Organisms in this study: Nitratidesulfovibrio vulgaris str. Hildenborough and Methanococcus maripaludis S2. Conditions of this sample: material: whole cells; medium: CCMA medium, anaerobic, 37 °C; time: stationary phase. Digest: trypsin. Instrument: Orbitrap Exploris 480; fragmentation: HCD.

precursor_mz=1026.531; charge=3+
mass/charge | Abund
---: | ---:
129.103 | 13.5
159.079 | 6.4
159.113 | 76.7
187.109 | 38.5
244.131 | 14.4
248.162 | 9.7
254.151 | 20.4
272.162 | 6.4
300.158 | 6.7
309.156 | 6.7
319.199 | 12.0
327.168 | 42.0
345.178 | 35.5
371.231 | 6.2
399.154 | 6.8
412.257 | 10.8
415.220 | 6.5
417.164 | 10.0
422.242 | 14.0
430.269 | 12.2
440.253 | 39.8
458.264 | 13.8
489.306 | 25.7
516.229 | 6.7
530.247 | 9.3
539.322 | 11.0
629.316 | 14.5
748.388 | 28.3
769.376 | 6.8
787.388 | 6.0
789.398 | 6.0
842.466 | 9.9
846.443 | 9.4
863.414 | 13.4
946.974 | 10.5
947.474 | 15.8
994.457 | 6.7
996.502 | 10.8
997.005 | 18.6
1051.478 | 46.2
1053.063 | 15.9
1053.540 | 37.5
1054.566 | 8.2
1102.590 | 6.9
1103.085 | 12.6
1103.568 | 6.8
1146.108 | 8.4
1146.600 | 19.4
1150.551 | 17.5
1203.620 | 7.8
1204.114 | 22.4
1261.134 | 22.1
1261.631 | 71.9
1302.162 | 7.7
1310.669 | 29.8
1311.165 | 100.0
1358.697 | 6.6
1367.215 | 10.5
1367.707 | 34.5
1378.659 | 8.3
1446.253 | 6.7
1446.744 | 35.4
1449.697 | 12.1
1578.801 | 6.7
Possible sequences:
1. SVGTIVDDSVIVSDIKADLVGMDGSDGLATK (confidence 99%)
Mods: none
Monoisotopic mass: 3076.5486 Da
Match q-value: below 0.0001
From protein: Transporter, putative (DVU_0766, Q72E13)
Measured neutral mass: 3076.571 Da
Peak identities: 248.162 y2, 319.199 y3, 489.306 y5, 748.388 y8, 863.414 y9, 994.457 y10, 1051.478 y11, 1150.551 y12, 1378.659 y14, 1449.697 y15, 789.398 y16^2, 946.974 y19^2, 996.502 y20^2, 1102.590 y22^2, 1146.108 y23^2, 1203.620 y24^2, 1261.134 y25^2, 1310.669 y26^2, 1367.215 y27^2, 1446.253 y29^2, 187.109 b2, 244.131 b3, 345.178 b4, 458.264 b5, 787.388 b8, 129.103 y1-H2O, 1302.162 y26-NH3^2, 1358.697 y27-NH3^2, 327.168 b4-H2O, 440.253 b5-H2O, 539.322 b6-H2O, 769.376 b8-H2O, 159.113 a2, 430.269 a5, 159.079 internal-GT, 254.151 internal-GTI-H2O, 272.162 internal-GTI, 300.158 internal-ADL, 371.231 internal-VGTI, 415.220 internal-DSVI, 417.164 internal-VDDS, 947.474 y19^2+i, 997.005 y20^2+i, 1103.085 y22^2+i, 1146.600 y23^2+i